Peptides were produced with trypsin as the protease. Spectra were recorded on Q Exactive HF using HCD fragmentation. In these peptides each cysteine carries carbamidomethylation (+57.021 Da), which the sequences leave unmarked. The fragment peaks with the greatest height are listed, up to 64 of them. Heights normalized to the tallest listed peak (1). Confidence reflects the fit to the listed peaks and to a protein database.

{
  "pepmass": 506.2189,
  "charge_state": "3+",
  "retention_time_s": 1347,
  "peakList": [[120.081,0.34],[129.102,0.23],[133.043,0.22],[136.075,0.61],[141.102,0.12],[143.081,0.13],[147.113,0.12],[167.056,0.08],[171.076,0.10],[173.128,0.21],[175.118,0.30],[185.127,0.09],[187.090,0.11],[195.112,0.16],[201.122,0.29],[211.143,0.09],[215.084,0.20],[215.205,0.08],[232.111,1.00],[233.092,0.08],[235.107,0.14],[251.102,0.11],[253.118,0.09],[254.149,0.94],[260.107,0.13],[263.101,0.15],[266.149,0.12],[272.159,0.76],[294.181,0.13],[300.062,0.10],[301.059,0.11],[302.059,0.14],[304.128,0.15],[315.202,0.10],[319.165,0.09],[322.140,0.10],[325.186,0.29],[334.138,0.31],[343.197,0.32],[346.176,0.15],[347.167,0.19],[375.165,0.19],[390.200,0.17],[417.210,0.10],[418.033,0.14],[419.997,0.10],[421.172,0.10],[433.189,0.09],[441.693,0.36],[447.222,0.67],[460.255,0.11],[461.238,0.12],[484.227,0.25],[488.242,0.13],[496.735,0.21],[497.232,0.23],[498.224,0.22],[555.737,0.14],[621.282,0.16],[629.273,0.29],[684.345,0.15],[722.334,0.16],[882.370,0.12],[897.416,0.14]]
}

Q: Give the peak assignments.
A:
175.118  y1
347.167  y3
484.227  y4
621.282  y5
722.334  y6
882.370  y7
441.693  y7^2
498.224  y8^2
555.737  y9^2
629.273  y10^2
260.107  b2
133.043  a1
232.111  a2
120.081  Imm-F

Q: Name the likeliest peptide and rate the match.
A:
#1 CVFDLCTHHGDR | secure, 99%

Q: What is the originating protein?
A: Mucin-2 (Fcgbpl1, E9PVG8), residues 2252 to 2263.